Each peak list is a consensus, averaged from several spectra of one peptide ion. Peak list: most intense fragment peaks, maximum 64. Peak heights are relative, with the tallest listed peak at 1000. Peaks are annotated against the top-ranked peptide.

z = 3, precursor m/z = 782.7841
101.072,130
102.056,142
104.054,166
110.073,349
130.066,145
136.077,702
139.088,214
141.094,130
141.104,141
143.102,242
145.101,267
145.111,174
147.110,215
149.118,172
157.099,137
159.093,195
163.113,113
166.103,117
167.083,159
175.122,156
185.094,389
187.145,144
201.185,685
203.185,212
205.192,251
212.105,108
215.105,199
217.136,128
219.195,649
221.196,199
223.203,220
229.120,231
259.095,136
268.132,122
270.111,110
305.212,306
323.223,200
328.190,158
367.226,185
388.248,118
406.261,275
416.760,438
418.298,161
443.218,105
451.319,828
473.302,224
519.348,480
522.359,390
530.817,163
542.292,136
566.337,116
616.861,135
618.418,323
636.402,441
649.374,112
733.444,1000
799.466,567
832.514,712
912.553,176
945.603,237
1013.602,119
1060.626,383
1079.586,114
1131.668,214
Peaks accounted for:
136.077 imm Y
215.105 VD internal
229.120 LD internal
305.212 cleaved tag
328.190 IVD internal
406.261 b1
443.218 DVLD internal
451.319 y1
519.348 b2
522.359 y2
618.418 b3
636.402 y3
733.444 b4
799.466 y4
832.514 b5
912.553 y5
945.603 b6
1013.602 y6
1060.626 b7
1131.668 b8
Peptide matches:
1) [iTRAQ8plex]-TIVDVLDATTTLYNAK[iTRAQ8plex] (99%)
Mods: an iTRAQ 8-plex tag on the N-terminus and an iTRAQ 8-plex tag on K16
Cleavages seen: 14 of 15
Species: Escherichia coli

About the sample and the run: Biological source: Escherichia coli. Fragmented using HCD.